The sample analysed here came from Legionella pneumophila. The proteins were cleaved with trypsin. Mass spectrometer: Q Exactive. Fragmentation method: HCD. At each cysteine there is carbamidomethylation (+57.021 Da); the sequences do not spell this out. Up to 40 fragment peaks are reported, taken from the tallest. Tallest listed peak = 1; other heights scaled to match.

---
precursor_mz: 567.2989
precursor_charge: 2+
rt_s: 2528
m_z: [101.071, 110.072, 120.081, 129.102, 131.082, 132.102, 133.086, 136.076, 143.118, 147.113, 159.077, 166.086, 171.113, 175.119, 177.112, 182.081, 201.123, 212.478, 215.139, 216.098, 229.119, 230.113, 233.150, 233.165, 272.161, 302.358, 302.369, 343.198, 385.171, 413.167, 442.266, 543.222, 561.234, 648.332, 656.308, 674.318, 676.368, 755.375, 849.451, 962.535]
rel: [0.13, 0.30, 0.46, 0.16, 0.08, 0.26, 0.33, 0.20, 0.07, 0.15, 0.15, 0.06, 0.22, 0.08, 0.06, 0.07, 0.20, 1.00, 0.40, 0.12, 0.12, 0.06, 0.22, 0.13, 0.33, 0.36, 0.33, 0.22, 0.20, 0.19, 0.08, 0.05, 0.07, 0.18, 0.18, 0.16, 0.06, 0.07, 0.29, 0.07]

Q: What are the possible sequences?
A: QSDVMIVAGTL - 0.99

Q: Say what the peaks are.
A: 215.139 y2-H2O, 272.161 y3-H2O, 132.102 y1, 233.150 y2, 343.198 y4-H2O, 413.167 b4-NH3, 656.308 b6-H2O, 674.318 b6, 101.071 a1, 216.098 b2, 442.266 y5-H2O, 755.375 b7-H2O, 561.234 b5, 230.113 int AGT, 543.222 b5-H2O

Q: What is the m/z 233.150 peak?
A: m/z 233.150 = y2; the last 2 residues (TL), charge 1+.

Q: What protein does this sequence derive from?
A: NADH-quinone oxidoreductase subunit B (nuoB, Q5ZRT9), residues 65 to 75.

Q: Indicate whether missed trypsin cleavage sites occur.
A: Missed sites: 0.